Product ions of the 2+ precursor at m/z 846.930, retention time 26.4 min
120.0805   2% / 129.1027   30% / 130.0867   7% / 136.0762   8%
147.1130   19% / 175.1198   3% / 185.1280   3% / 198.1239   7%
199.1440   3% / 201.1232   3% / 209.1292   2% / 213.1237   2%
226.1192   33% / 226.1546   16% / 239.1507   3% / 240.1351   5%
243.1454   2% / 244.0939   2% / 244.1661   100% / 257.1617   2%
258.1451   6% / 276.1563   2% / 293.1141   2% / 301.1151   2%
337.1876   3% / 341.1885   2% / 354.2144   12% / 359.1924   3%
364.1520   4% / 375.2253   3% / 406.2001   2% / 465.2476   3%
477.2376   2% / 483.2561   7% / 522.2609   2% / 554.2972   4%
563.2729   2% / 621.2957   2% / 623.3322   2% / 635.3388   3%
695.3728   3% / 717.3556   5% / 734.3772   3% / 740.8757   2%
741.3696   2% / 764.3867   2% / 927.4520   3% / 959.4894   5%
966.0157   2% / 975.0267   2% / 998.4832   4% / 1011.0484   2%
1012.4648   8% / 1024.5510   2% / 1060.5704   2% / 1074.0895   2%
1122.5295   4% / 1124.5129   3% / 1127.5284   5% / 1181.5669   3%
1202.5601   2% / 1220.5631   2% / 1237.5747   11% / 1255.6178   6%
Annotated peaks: 129.1027 [y1-H2O], 130.0867 [y1-NH3], 136.0762 [Y immonium], 147.1130 [y1], 185.1280 [a2], 198.1239 [int. PQ-CO], 213.1237 [b2], 226.1192 [int. PQ], 226.1546 [y2-H2O], 240.1351 [int. KE-H2O], 244.1661 [y2], 257.1617 [int. QK], 258.1451 [int. KE], 293.1141 [int. YE], 341.1885 [y3-H2O], 354.2144 [int. PQK], 359.1924 [y3], 364.1520 [int. EAY], 406.2001 [int. YEL], 465.2476 [b8++], 477.2376 [int. AYEL], 483.2561 [int. PQKE], 522.2609 [y4], 554.2972 [int. PQKEA], 635.3388 [y5], 695.3728 [b6], 717.3556 [int. PQKEAY], 740.8757 [y12++], 764.3867 [y6], 927.4520 [y7], 998.4832 [y8], 1127.5284 [y9], 1255.6178 [y10]
Putative peptide: [+27.9949]-AIPQKEAYELYDPK
Conf.: 0.90
Mods: formylation on the N-terminus | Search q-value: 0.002 | Source protein: Alginate export domain-containing protein (NITMOv2_4425, A0A0K2GIM6) | Residues: 54-67 | Organism: Nitrospira moscoviensis | Observed mass: 1691.845 Da | Residues whose order the peaks leave open: A1-I2, P3-Q4

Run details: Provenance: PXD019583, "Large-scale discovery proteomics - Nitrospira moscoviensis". The specimen is from Nitrospira moscoviensis. Protein digestion was performed with trypsin. Acquisition instrument: Q Exactive.